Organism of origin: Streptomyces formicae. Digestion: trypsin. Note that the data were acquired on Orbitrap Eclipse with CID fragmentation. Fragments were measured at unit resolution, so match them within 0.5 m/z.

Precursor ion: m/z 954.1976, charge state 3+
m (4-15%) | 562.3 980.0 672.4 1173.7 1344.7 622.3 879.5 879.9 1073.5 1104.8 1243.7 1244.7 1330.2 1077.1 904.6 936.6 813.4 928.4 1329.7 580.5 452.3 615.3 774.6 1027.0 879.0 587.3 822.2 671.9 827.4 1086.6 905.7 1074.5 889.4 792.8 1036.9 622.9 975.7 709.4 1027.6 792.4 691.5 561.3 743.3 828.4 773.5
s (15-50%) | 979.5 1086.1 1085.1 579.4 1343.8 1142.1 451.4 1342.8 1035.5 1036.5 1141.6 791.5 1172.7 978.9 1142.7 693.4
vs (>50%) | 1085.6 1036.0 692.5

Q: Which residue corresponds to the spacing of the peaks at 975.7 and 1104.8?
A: For a gap of 129.1, the match is glutamate (E), with residue mass 129.0.

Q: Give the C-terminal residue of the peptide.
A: Lysine, symbol K.

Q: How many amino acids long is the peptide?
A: A total of 21 residues.

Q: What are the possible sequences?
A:
1. (tmtpro)-DVDPNEVVAVGDEIEALVLQK(tmtpro), 99%

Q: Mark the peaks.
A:
451.4: y1
452.3: y1 isotope
562.3: y2-17
579.4: y2
580.5: y2 isotope
622.3: b9^2+
671.9: b10^2+
691.5: b11-18^2+
692.5: y3
693.4: y3 isotope
773.5: y4-18
774.6: y4-17
791.5: y4
792.4: y4 isotope
813.4: b13-18^2+
827.4: b5-18
879.0: b14^2+
904.6: y5
905.7: y5 isotope
975.7: y6
979.5: b16^2+
1035.5: b17^2+
1073.5: b7
1074.5: b7 isotope
1085.6: b18^2+
1104.8: y7
1141.6: b19^2+
1172.7: b8
1173.7: b8 isotope
1243.7: b9
1244.7: b9 isotope
1342.8: b10